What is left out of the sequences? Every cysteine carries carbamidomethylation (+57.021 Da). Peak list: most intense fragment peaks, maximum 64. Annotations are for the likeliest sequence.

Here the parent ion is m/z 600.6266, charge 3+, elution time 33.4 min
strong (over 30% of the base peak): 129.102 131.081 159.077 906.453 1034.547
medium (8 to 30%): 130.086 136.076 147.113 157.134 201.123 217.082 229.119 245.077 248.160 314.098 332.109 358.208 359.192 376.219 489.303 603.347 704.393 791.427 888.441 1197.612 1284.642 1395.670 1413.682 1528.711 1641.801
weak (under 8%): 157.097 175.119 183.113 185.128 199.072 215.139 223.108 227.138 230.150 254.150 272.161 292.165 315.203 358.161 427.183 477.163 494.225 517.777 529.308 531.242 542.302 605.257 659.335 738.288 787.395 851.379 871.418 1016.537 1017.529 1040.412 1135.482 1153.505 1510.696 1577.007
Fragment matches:
- y1, 147.113
- y2, 248.160
- y3, 376.219
- y4, 489.303
- y5, 603.347
- y6, 704.393
- y7, 791.427
- y8, 906.453
- y9, 1034.547
- y9²⁺, 517.777
- y10, 1197.612
- y11, 1284.642
- y12, 1413.682
- y13, 1528.711
- y14, 1641.801
- b2, 159.077
- b3, 272.161
- y1-H2O, 129.102
- y1-NH3, 130.086
- y2-H2O, 230.150
- y3-H2O, 358.208
- y3-NH3, 359.192
- y8-H2O, 888.441
- y9-H2O, 1016.537
- y9-NH3, 1017.529
- y12-H2O, 1395.670
- y13-H2O, 1510.696
- b3-H2O, 254.150
- a2, 131.081
- AL-CO internal, 157.134
- AL internal, 185.128
- ES-H2O internal, 199.072
- LD-CO internal, 201.123
- ES internal, 217.082
- LD internal, 229.119
- DE internal, 245.077
- YK internal, 292.165
- DES-H2O internal, 314.098
- DES internal, 332.109
- LDE internal, 358.161
- SYKD internal, 494.225
- Y immonium, 136.076
Best match: SALDESYKDSTNLQTK [99%]
PTMs: none
Chemical formula: C75H122N20O31
Error: -0.3 ppm
Residues the ladder does not order: S1-A2

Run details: The sample material stems from Schistosoma mansoni. The sample: material: esophageal fragment; time: adult, 45 days after mouse infection. The peptides result from digestion with trypsin.